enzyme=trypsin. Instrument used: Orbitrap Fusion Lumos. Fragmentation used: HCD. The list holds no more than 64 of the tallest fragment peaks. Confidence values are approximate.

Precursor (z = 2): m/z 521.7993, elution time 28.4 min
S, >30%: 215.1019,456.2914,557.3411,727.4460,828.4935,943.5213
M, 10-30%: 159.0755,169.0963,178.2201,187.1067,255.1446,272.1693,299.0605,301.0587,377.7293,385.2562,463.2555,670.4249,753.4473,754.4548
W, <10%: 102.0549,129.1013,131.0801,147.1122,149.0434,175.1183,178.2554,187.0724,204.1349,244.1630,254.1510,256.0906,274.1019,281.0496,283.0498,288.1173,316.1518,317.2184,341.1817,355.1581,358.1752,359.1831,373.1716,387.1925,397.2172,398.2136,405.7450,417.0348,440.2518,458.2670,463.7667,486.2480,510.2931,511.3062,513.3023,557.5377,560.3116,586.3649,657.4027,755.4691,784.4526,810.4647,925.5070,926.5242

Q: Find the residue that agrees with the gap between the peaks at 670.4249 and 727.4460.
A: The gap amounts to 57.0211; the matching residue is glycine (G) at residue mass 57.0215.

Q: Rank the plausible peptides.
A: VDTGLTALPR (99%)

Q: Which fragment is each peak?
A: [(131.0801, "int(TG-CO)"), (159.0755, "int(TG)"), (175.1183, "y1"), (187.1067, "a2"), (215.1019, "b2"), (255.1446, "y2-NH3"), (256.0906, "int(DTG-H2O)"), (272.1693, "y2"), (274.1019, "int(DTG)"), (316.1518, "b3"), (355.1581, "b4-H2O"), (373.1716, "b4"), (385.2562, "y3"), (405.7450, "y8-H2O++"), (456.2914, "y4"), (463.2555, "y9-H2O++"), (557.3411, "y5"), (670.4249, "y6"), (727.4460, "y7"), (828.4935, "y8"), (925.5070, "y9-H2O"), (943.5213, "y9")]